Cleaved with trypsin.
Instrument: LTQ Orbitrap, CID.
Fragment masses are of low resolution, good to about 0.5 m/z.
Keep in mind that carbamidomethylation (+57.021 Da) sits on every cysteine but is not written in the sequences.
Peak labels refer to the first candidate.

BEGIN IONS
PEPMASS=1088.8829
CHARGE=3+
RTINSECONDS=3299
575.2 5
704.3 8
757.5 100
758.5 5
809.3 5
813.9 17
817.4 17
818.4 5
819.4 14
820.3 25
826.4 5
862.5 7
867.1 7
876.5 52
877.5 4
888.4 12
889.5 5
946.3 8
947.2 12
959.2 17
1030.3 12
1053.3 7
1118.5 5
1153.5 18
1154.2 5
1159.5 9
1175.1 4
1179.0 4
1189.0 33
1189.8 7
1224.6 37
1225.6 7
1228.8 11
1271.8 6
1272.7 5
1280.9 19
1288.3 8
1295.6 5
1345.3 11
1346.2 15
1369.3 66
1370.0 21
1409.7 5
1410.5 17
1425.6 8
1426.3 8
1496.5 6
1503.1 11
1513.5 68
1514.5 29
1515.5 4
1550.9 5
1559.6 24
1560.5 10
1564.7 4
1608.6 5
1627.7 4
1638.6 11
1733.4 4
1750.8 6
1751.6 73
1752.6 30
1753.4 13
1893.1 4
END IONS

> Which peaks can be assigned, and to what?
575.2  y4
704.3  y5
757.5  y13^2
809.3  b8
813.9  y14^2
817.4  y6
818.4  y6 13C
820.3  b15^2
876.5  b16^2
888.4  y7
889.5  y7 13C
959.2  y8
1030.3  y9
1053.3  b19^2
1153.5  b21^2
1159.5  y10
1189.0  b22^2
1224.6  b23^2
1228.8  y21^2
1280.9  b24^2
1288.3  y11
1345.3  b25^2
1369.3  y24^2
1410.5  b26^2
1425.6  y25^2
1496.5  y13-NH3
1503.1  b27^2
1513.5  y13
1514.5  y13 13C
1559.6  b28^2
1608.6  y14-H2O
1638.6  b15
1751.6  b16
1752.6  b16 13C

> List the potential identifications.
  ADVELPALEEEQKDALPQEEAAALEEWLK: 99%

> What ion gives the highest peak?
m/z 757.5 represents y13^2, namely the last 13 residues (PQEEAAALEEWLK), charge 2+.

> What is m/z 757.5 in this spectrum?
Peak m/z 757.5 -> y13^2: the last 13 residues (PQEEAAALEEWLK), charge 2+.

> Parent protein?
Chaperone protein HtpG (htpG, B2UP42), residues 472 to 500.

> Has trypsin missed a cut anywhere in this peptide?
Total missed: 1 (after K13).